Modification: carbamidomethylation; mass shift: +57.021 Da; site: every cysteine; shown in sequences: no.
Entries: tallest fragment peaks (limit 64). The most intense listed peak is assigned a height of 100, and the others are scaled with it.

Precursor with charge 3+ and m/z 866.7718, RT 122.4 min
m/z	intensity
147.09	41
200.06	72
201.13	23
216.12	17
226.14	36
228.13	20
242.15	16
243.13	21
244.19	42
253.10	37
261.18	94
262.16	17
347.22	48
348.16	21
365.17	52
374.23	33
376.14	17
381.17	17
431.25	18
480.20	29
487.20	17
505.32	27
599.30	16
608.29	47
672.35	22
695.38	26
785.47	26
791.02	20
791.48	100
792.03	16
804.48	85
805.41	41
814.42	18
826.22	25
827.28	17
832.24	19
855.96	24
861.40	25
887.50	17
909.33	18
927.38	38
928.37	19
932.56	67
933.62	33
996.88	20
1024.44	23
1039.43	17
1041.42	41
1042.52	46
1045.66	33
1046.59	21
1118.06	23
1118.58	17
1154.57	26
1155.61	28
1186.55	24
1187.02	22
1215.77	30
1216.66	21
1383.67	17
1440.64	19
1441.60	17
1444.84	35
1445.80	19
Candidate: NIHDQSMTNINDGLLKGIEMLNK (prob. 99%)
Mods: none; Molecular formula: C109H184N32O37S2; Precursor mass error: -0.2 ppm; Intensity explained: 69%; Backbone bonds with an ion: 17 of 22; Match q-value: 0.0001; From protein: Inter-alpha-trypsin inhibitor heavy chain H3 (Itih3, Q61704); Neutral mass: 2597.294 Da; Stretches of unproven order: N1-I2, M7-T8, N11-D12, G17-E19
Explained peaks: y21+++ = 791.48 | y2 = 261.18 | y7 = 804.48 | a2 = 200.06 | y8 = 932.56 | b3 = 365.17 | b3-H2O = 347.22 | b5 = 608.29 | y7 isotope = 805.41 | b9 = 1041.42 | y1 = 147.09 | b8 = 927.38 | y4++ = 253.10 | y13 = 1444.84 | y3 = 374.23 | y9 = 1045.66 | y8 isotope = 933.62 | y11 = 1215.77 | b4 = 480.20 | y4 = 505.32 | b6 = 695.38 | b10 = 1154.57 | y21++ = 1186.55 | b9-NH3 = 1024.44 | y20++ = 1118.06 | y2-H2O = 243.13 | y9 isotope = 1046.59 | y11 isotope = 1216.66 | b2 = 228.13 | b13 = 1440.64 | b8 isotope = 928.37 | y13 isotope = 1445.80 | b8-H2O = 909.33 | b12 = 1383.67 | y4-H2O = 487.20 | b13 isotope = 1441.60 | b16+++ or y11-H2O++ = 599.30

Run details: Species sampled: Mus musculus. Digest: trypsin. The fragment scans are low resolution (about ±0.5 m/z).